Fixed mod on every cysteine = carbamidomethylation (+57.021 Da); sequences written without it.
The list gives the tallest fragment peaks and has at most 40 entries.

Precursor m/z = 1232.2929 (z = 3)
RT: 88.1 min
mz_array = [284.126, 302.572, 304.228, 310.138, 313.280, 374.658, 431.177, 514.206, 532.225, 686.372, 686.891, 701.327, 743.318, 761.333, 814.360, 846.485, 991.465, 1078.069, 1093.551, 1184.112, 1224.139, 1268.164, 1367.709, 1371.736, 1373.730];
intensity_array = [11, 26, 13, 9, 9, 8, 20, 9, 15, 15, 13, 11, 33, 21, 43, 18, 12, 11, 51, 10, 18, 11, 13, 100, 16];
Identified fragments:
846.485 y7+
1371.736 y11+
686.372 y11++
1078.069 y19++
1184.112 y21++ +PD
1268.164 y23++ +AP
431.177 b4+
532.225 b5+ +T
761.333 b7+ +QT
1224.139 y22-NH3++
284.126 b3-H2O+
514.206 b5-H2O+
743.318 b7-H2O+
814.360 b8-H2O+
310.138 int. PPD
Putative peptide: [Acetyl]-ASTETQTALQSAPPDGTGVIQLDPWLEPFRDALK
Assignment confidence: 60%
Runners-up: other (40%)

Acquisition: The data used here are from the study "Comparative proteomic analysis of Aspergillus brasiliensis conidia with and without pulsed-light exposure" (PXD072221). Material from Aspergillus brasiliensis CBS 101740 was analysed. Recorded for this sample: strain: CBS 101740; material: conidia; treatment: untreated control; dose: 0 J/cm2. The protein sample was treated with trypsin for digestion. For these measurements the instrument was Q Exactive HF.